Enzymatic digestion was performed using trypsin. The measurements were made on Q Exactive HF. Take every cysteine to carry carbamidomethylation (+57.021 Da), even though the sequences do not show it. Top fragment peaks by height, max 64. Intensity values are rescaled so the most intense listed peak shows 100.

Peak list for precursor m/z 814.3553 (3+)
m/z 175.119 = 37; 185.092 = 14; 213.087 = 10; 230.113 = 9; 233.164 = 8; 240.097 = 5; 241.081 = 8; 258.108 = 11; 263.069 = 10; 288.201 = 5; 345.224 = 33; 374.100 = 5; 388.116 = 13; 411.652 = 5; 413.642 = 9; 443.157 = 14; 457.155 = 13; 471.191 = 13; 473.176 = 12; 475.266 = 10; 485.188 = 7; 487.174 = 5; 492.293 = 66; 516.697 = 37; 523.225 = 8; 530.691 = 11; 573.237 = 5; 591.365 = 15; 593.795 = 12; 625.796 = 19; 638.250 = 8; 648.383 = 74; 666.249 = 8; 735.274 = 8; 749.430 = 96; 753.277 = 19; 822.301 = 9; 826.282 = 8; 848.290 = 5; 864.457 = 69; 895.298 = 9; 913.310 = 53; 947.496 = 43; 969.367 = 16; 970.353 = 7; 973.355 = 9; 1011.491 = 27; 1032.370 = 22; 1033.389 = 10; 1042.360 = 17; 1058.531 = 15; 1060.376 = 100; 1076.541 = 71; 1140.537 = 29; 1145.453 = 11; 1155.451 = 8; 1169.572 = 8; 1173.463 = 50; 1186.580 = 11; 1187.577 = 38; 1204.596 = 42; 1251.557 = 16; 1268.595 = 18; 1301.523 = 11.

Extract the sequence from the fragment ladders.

Since the precursor at m/z 814.3553 has charge 3+, its neutral mass is 2440.044 Da.

From a start of water plus a proton (19.018), the y ions read from the C-terminal end:
y1 175.119: +156.101 = R
y2 288.201: +113.082 = L/I
y3 345.224: +57.023 = G
y4 492.293: +147.069 = F
y5 591.365: +99.072 = V
y6 648.383: +57.018 = G
y7 749.430: +101.047 = T
y8 864.457: +115.027 = D
y9 1011.491: +147.034 = M(+15.99)
y10 1140.537: +129.046 = E
y11 1268.595: +128.058 = Q
Last y -> MH+ (whole peptide): 1172.46 = a stretch that the mass alone does not identify

b ladder (N-terminus first), start = proton (1.007):
b2 185.092: +184.085 = a mass that would fit P + S
b ion 523.225: +338.133 = a stretch that the mass alone does not identify
b ion 638.250: +115.025 = D
b ion 753.277: +115.027 = D
b ion 913.310: +160.033 = C(+57.02)
b ion 1060.376: +147.066 = F
b ion 1173.463: +113.087 = L/I
b ion 1301.523: +128.060 = Q

Result: {184.085}{338.133}DDCFLQEM[Oxidation]DTGVFGLR, incomplete where a mass is shown. L is written for L/I.

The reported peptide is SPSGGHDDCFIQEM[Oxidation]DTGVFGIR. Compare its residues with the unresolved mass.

The gap of 184.085 is SP, calculated 184.085.
The gap of 338.133 is SGGH, calculated 338.134.
The peptide's calculated mass is 2440.042 Da.

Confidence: 99%
Explained peaks: 175.119 -> y1, 185.092 -> b2, 230.113 -> internal QE-CO, 240.097 -> internal QE-H2O, 258.108 -> internal QE, 263.069 -> internal M[Oxidation]D, 288.201 -> y2, 345.224 -> y3, 457.155 -> b9²⁺, 475.266 -> y4-NH3, 492.293 -> y4, 523.225 -> b6, 530.691 -> b10²⁺, 591.365 -> y5, 625.796 -> y11-H2O²⁺, 638.250 -> b7, 648.383 -> y6, 735.274 -> b8-H2O, 749.430 -> y7, 753.277 -> b8, 864.457 -> y8, 895.298 -> b9-H2O, 913.310 -> b9, 947.496 -> y9-CH4SO, 1011.491 -> y9, 1042.360 -> b10-H2O, 1060.376 -> b10, 1076.541 -> y10-CH4SO, 1140.537 -> y10, 1155.451 -> b11-H2O, 1173.463 -> b11, 1204.596 -> y11-CH4SO, 1251.557 -> y11-NH3, 1268.595 -> y11, 1301.523 -> b12